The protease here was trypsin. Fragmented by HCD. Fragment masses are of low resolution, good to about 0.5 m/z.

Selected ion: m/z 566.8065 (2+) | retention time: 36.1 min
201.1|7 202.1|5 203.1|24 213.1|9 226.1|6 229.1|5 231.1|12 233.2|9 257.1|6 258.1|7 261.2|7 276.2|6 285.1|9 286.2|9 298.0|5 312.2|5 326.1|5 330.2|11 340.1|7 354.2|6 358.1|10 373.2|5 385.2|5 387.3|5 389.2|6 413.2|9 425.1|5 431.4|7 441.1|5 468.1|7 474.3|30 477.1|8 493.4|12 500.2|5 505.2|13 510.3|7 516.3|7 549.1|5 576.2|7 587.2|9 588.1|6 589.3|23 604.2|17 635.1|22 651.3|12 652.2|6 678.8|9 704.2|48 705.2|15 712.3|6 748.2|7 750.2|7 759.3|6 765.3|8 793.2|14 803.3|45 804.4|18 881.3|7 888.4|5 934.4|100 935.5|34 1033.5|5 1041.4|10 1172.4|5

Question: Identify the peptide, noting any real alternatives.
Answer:
1. VVMVDDSIVR (confidence 99%)

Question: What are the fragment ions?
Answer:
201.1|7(?) 202.1|5(?) 203.1|24(?) 213.1|9(?) 226.1|6(?) 229.1|5(?) 231.1|12(?) 233.2|9(?) 257.1|6(y2-17) 258.1|7(?) 261.2|7(?) 276.2|6(?) 285.1|9(?) 286.2|9(?) 298.0|5(?) 312.2|5(b3-18) 326.1|5(?) 330.2|11(b3) 340.1|7(?) 354.2|6(?) 358.1|10(?) 373.2|5(?) 385.2|5(?) 387.3|5(y3) 389.2|6(?) 413.2|9(?) 425.1|5(?) 431.4|7(?) 441.1|5(?) 468.1|7(?) 474.3|30(y4) 477.1|8(?) 493.4|12(?) 500.2|5(?) 505.2|13(?) 510.3|7(?) 516.3|7(a5) 549.1|5(?) 576.2|7(?) 587.2|9(?) 588.1|6(?) 589.3|23(y5) 604.2|17(?) 635.1|22(?) 651.3|12(?) 652.2|6(?) 678.8|9(?) 704.2|48(y6) 705.2|15(y6+i) 712.3|6(?) 748.2|7(?) 750.2|7(?) 759.3|6(?) 765.3|8(?) 793.2|14(?) 803.3|45(y7) 804.4|18(y7+i) 881.3|7(?) 888.4|5(?) 934.4|100(y8) 935.5|34(y8+i) 1033.5|5(y9) 1041.4|10(?) 1172.4|5(?)

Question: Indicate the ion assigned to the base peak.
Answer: Peak at m/z 934.4, assigned y8: the last 8 residues (MVDDSIVR), charge 1+.

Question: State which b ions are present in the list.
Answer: b3.

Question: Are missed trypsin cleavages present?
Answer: Zero missed sites.